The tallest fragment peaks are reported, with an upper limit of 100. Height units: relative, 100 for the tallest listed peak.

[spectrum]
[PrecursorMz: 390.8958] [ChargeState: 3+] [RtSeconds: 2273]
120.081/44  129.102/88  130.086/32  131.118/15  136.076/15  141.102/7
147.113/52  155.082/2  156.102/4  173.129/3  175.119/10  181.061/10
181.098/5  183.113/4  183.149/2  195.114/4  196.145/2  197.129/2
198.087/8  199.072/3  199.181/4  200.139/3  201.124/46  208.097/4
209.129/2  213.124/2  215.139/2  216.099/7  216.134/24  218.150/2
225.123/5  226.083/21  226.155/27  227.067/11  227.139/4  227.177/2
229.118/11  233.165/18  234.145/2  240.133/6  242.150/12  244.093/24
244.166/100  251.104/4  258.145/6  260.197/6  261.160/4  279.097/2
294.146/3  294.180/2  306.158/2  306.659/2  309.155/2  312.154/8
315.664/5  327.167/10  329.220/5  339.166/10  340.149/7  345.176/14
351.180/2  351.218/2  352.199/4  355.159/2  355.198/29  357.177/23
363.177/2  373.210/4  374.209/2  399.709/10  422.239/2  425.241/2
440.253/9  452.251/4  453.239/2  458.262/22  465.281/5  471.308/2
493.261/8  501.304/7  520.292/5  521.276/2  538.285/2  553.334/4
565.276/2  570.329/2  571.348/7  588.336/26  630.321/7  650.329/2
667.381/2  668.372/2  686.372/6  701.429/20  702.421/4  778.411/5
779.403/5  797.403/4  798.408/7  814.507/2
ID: IQDILSKEPK
Certainty: confident
Precursor error: -0.0 ppm
Share of listed intensity explained: 51%
Order taken from the database: I1-Q2
Peak annotations: y1-H2O 129.102 | y1-NH3 130.086 | y1 147.113 | b2-NH3 225.123 | y2-H2O 226.155 | y2-NH3 227.139 | b2 242.150 | y2 244.166 | int SKE-H2O 327.167 | int LSK 329.220 | b3-H2O 339.166 | b3-NH3 340.149 | int SKE 345.176 | y6^2 351.218 | y3-H2O 355.198 | b3 357.177 | y3 373.210 | b4-H2O 452.251 | b4-NH3 453.239 | int LSKE 458.262 | y4 501.304 | y9-H2O^2 520.292 | y5-H2O 570.329 | y5 588.336 | y6 701.429 | y7 814.507

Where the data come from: Digest: trypsin. Spectra from Q Exactive, fragmentation method HCD.